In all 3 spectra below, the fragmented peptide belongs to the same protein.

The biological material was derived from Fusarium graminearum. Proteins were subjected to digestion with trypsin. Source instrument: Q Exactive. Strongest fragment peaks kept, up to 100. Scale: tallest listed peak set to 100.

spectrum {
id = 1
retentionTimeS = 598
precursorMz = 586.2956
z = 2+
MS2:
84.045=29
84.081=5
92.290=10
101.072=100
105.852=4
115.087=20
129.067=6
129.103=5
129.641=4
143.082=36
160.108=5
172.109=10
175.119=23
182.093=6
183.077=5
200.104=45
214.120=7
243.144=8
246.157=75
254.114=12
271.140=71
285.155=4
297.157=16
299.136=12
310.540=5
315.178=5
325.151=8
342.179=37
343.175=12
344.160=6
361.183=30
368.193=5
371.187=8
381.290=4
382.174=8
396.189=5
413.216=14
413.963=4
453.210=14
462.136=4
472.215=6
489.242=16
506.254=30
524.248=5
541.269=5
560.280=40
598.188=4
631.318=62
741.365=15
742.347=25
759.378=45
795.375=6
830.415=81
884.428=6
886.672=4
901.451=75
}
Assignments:
y1 +R	175.119
y2 +A	246.157
y3 +D	361.183
y4 +Q	489.242
y5 +A	560.280
y6 +A	631.318
y7 +Q	759.378
y8 +A	830.415
y9 +A	901.451
b2 +AA	143.082
b3 +Q	271.140
b4 +A	342.179
b5 +A	413.216
y3-H2O	343.175
y3-NH3	344.160
y4-NH3	472.215
y7-H2O	741.365
y7-NH3	742.347
y7-H2O²⁺	371.187
y9-NH3	884.428
y10-H2O²⁺	506.254
b3-NH3	254.114
b4-NH3	325.151
b5-NH3	396.189
b6-NH3	524.248
a2	115.087
a3	243.144
internal-AQ-CO	172.109
internal-AQ	200.104
imm(Q-NH3)	84.045
imm(Q)	101.072
Best match: AAQAAQAAQDAR
How sure: high
Other possibilities: none close

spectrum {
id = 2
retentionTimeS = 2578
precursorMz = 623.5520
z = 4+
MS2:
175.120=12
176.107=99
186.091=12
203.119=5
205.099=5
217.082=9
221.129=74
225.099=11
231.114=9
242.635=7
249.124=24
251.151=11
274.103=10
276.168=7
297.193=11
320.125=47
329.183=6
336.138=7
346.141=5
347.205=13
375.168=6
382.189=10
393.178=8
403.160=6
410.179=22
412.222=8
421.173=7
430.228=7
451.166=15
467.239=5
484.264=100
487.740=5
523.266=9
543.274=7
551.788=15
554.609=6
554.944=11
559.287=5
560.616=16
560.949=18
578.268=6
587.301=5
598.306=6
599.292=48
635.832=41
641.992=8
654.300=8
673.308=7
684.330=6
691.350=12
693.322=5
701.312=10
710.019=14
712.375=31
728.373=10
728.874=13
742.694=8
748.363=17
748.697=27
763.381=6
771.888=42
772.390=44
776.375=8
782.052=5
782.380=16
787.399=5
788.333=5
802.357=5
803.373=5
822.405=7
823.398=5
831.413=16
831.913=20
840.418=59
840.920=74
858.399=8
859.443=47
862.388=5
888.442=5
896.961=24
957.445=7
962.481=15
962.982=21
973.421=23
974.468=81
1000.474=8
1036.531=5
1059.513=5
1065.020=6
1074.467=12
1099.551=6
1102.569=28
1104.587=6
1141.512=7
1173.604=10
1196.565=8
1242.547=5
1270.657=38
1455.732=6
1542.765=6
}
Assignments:
y1 +R	175.120
y2 +T	276.168
y3 +A	347.205
y4 +H	484.264
y4²⁺	242.635
y5 +D	599.292
y6 +I	712.375
y7 +F	859.443
y7²⁺	430.228
y8 +D	974.468
y8²⁺	487.740
y9 +K	1102.569
y9²⁺	551.788
y10 +A	1173.604
y10²⁺	587.301
y11 +P	1270.657
y11²⁺	635.832
y13 +GQ	1455.732
y13²⁺	728.373
y14 +S	1542.765
y14²⁺	771.888
y15²⁺ +H	840.418
y15³⁺	560.616
y16²⁺ +I	896.961
y16³⁺	598.306
y17²⁺ +M	962.481
y17³⁺	641.992
y19³⁺ +GF	710.019
y20³⁺ +D	748.363
y21³⁺ +T	782.052
b2 +FT	249.124
b4 +DG	421.173
y4-NH3	467.239
y8-NH3	957.445
y9-NH3²⁺	543.274
y12-NH3²⁺	691.350
y14-NH3²⁺	763.381
y15-H2O²⁺	831.413
y15-NH3²⁺	831.913
y16-NH3²⁺	888.442
b2-H2O	231.114
b3-H2O	346.141
b4-H2O	403.160
a2	221.129
a4	393.178
internal-GF	205.099
internal-TD	217.082
internal-HS	225.099
internal-IH	251.151
internal-TDG	274.103
internal-PAK	297.193
internal-DGF	320.125
internal-GFM	336.138
internal-MIH	382.189
internal-HSGQ	410.179
internal-PAKD	412.222
internal-DGFM	451.166
internal-PAKDF	559.287
y15³⁺ isotope	560.949
y13²⁺ isotope	728.874
y20³⁺ isotope	748.697
y14²⁺ isotope	772.390
y15²⁺ isotope	840.920
y17²⁺ isotope	962.982
Best match: FTDGFMIHSGQPAKDFIDHATR
How sure: high
Other possibilities: none close

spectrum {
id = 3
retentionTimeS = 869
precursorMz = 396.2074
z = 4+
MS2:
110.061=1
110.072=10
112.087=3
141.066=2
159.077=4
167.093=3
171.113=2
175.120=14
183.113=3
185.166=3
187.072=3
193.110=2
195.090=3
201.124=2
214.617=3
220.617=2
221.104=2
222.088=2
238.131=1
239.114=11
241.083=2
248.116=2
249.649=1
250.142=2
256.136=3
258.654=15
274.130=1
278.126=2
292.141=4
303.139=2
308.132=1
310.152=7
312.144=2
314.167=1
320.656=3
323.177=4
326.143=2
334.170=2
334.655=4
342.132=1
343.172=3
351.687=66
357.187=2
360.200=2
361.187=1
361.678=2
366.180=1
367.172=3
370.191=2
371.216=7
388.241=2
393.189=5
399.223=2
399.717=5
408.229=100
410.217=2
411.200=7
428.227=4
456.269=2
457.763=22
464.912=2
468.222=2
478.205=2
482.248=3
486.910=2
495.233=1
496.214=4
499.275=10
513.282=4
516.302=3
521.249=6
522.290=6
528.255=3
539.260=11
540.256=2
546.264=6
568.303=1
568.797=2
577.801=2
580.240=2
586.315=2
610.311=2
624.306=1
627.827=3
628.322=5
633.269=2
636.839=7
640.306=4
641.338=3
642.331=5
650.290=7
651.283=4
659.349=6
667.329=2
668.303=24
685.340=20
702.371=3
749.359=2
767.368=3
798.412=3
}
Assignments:
y1 +R	175.120
y3 +GR	388.241
y4 +Q	516.302
y4²⁺	258.654
y5²⁺ +E	323.177
y6 +G	702.371
y6²⁺	351.687
y7²⁺ +L	408.229
y8²⁺ +V	457.763
y9²⁺ +E	522.290
y10²⁺ +Q	586.315
y11²⁺ +T	636.839
b3 +ATH	310.152
b4 +T	411.200
b5 +Q	539.260
b6 +E	668.303
b6²⁺	334.655
b7 +V	767.368
y3-NH3	371.216
y4-NH3	499.275
y4-NH3²⁺	250.142
y5-NH3	628.322
y6-NH3	685.340
y6-NH3²⁺	343.172
y7-H2O²⁺	399.223
y7-NH3²⁺	399.717
y9-H2O²⁺	513.282
y10-NH3²⁺	577.801
y11-H2O²⁺	627.827
b3-H2O	292.141
b4-H2O	393.189
b5-H2O	521.249
b6-H2O	650.290
b6-NH3²⁺	326.143
b7-H2O	749.359
a6	640.306
internal-GE-CO	159.077
internal-LG	171.113
internal-GE	187.072
internal-TH-H2O	221.104
internal-TH	239.114
internal-HTQ	367.172
internal-THTQ	468.222
internal-HTQE	496.214
imm(H)	110.072
imm(R-NH3)	112.087
Best match: ATHTQEVLGEQGRR
How sure: high
Other possibilities: none close

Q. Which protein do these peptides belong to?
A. 40S ribosomal protein S3 (FUG_LOCUS465452, A0A2H3HTA7, Gibberella zeae).

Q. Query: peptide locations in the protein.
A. ATHTQEVLGEQGRR (55-68), FTDGFMIHSGQPAKDFIDHATR (155-176), AAQAAQAAQDAR (234-245).

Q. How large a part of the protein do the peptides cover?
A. They cover 48 of 260 residues (18%).